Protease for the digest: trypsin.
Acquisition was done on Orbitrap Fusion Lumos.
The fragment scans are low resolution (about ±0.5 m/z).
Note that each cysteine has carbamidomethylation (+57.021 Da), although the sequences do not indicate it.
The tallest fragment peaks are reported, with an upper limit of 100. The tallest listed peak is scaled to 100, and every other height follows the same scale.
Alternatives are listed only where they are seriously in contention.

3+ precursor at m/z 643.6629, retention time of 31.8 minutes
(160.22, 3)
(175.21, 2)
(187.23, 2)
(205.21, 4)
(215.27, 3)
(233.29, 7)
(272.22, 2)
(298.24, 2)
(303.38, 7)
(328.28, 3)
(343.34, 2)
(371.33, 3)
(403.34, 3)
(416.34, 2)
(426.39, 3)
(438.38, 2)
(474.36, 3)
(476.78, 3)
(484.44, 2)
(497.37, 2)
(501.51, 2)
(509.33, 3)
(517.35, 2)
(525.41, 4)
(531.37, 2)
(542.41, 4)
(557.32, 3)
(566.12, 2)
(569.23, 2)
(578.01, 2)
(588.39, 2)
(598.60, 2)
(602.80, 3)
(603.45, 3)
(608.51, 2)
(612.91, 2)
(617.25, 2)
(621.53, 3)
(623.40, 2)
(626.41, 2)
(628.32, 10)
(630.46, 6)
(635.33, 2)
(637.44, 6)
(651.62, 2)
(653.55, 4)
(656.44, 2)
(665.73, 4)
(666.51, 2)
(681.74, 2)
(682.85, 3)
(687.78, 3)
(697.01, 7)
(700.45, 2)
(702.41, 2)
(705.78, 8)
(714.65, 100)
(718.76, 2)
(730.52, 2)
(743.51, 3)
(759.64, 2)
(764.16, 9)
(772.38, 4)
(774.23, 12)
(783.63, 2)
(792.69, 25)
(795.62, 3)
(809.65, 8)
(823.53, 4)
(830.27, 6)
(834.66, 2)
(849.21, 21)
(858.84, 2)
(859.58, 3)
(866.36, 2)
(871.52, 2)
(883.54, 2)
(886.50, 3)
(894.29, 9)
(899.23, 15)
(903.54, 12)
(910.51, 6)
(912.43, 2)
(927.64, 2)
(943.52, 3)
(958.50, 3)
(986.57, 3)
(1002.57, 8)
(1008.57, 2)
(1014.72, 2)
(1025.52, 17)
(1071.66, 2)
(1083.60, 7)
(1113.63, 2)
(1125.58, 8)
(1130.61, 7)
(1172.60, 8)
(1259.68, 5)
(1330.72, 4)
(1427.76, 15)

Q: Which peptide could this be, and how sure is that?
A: MTIGVPAEQVEQEVDKR
Conf.: high

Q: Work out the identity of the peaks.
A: y_1+ 175.21; y_2+ 303.38; y_4+ 517.35; y_7+ 903.54; y_8+ 1002.57; y_9+ 1130.61; y_10+ 1259.68; y_10++ 630.46; y_11+ 1330.72; y_12+ 1427.76; y_12++ 714.65; y_13++ 764.16; y_14++ 792.69; y_15++ 849.21; y_16++ 899.23; b_2+ 233.29; b_4+ 403.34; y_5-H2O+ 628.32; y_7-NH3+ 886.50; b_9-NH3+ 910.51; b_10-H2O+ 1008.57; a_2+ 205.21; a_5+ 474.36